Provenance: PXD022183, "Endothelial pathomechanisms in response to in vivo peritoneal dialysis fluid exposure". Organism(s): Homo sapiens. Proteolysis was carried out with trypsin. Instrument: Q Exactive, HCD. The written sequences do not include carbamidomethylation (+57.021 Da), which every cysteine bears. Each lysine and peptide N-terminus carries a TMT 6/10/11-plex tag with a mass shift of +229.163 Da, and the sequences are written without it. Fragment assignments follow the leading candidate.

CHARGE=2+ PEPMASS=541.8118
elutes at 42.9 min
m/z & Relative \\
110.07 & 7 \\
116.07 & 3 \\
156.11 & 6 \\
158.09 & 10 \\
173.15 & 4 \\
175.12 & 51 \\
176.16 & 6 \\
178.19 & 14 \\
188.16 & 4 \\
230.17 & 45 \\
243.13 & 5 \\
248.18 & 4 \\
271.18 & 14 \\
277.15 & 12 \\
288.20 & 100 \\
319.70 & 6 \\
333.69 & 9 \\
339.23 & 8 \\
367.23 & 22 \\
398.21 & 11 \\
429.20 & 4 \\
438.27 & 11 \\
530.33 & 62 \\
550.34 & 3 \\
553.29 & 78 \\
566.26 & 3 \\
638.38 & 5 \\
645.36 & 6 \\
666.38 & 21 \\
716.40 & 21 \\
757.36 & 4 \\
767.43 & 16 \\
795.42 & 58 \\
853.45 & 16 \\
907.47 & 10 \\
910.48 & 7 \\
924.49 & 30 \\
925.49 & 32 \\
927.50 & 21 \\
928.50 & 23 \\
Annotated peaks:
175.12	y1
288.20	y2
530.33	y4
645.36	y5
716.40	y6
367.23	b1
438.27	b2
553.29	b3
666.38	b4
333.69	b4^2+
795.42	b5
398.21	b5^2+
158.09	y1-NH3
271.18	y2-NH3
339.23	a1
638.38	a4
767.43	a5
243.13	int LE
429.20	int ADLE
110.07	immonium H
230.17	tag ion
Ranking:
#1 HADLEIR | secure
Mods: only the fixed ones; Monoisotopic mass: 1081.6083 Da; Share of listed intensity explained: 73%; Backbone bonds with an ion: 6 of 6; Taxon: Homo sapiens; Residues whose order the peaks leave open: none